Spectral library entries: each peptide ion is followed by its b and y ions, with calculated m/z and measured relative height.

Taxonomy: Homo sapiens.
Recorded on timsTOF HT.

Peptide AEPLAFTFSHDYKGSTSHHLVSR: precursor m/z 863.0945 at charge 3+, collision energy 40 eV
298.140   71.4 [b3+]; 361.219   72.7 [y3+]; 482.261   35.1 [b5+]; 686.360   96.1 [y12++]; 812.403   88.3 [y14++]; 855.919   100.0 [y15++]; 936.501   67.5 [y8+]; 1053.511   62.4 [y18++]; 1089.030   100.0 [y19++]; 1145.572   88.3 [y20++]

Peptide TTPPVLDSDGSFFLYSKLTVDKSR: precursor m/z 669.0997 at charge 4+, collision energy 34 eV
390.246   100.0 [y3+]; 409.740   37.4 [y7++]; 473.788   53.6 [y8++]; 496.277   28.4 [b5+]; 505.273   50.4 [y4+]; 517.304   76.6 [y9++]; 598.835   71.6 [y10++]; 604.341   40.1 [y5+]; 609.361   26.1 [b6+]; 655.377   31.1 [y11++]
705.389   32.0 [y6+]; 724.388   15.8 [b7+]; 728.912   93.3 [y12++]; 802.446   10.4 [y13++]; 818.473   17.1 [y7+]; 845.962   30.6 [y14++]; 874.473   23.9 [y15++]; 931.986   34.2 [y16++]; 946.568   17.1 [y8+]; 975.502   43.7 [y17++]
1033.016   25.7 [y18++]; 1033.600   12.6 [y9+]; 1089.557   71.6 [y19++]; 1187.618   23.4 [y21++]; 1196.663   31.1 [y10+]; 1309.747   27.5 [y11+]

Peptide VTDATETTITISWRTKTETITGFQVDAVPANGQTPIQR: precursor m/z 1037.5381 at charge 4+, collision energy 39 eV
387.187   29.7 [b4+]; 513.314   25.8 [y4+]; 541.291   100.0 [y10++]; 590.825   35.5 [y11++]; 614.362   25.8 [y5+]; 617.278   18.0 [b6+]; 626.344   20.7 [y12++]; 799.442   33.6 [y7+]; 984.522   16.8 [y9+]; 1081.575   14.5 [y10+]
1175.610   21.9 [b21++]; 1180.643   16.4 [y11+]; 1341.685   19.5 [b24++]; 1366.707   25.0 [y13+]; 1391.219   18.0 [b25++]; 1533.785   25.8 [b28++]

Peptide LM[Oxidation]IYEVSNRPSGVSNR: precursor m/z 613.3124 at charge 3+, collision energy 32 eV
261.127   21.6 [b2+]; 374.211   29.0 [b3+]; 475.262   33.5 [y4+]; 493.760   51.1 [y9++]; 651.331   47.2 [y12++]; 716.369   31.2 [y7+]; 732.863   100.0 [y13++]; 789.405   59.1 [y14++]

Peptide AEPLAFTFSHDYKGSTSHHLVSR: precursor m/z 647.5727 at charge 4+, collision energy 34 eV
374.714   58.2 [y6++]; 468.754   95.4 [y8++]; 474.303   24.0 [y4+]; 540.781   100.0 [y10++]; 604.828   29.5 [y11++]; 611.362   48.1 [y5+]; 743.873   37.2 [y13++]; 754.364   38.8 [b13++]; 835.453   53.5 [y7+]; 920.431   45.0 [b17++]
929.453   35.7 [y16++]; 979.977   60.4 [y17++]; 1080.554   68.2 [y10+]; 1089.030   69.0 [y19++]; 1145.572   49.6 [y20++]

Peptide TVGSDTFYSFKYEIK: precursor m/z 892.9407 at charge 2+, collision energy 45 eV
258.145   80.5 [b3+]; 260.197   81.7 [y2+]; 345.177   57.3 [b4+]; 389.239   65.9 [y3+]; 460.204   80.5 [b5+]; 552.303   98.8 [y4+]; 561.251   81.7 [b6+]; 680.398   52.4 [y5+]; 708.320   52.4 [b7+]; 827.466   63.4 [y6+]
871.383   73.2 [b8+]; 914.498   89.0 [y7+]; 958.415   53.7 [b9+]; 1077.562   100.0 [y8+]; 1105.484   70.8 [b10+]; 1224.630   97.6 [y9+]; 1233.579   40.2 [b11+]; 1325.678   56.1 [y10+]; 1440.705   64.6 [y11+]; 1527.737   36.6 [y12+]
1584.758   84.1 [y13+]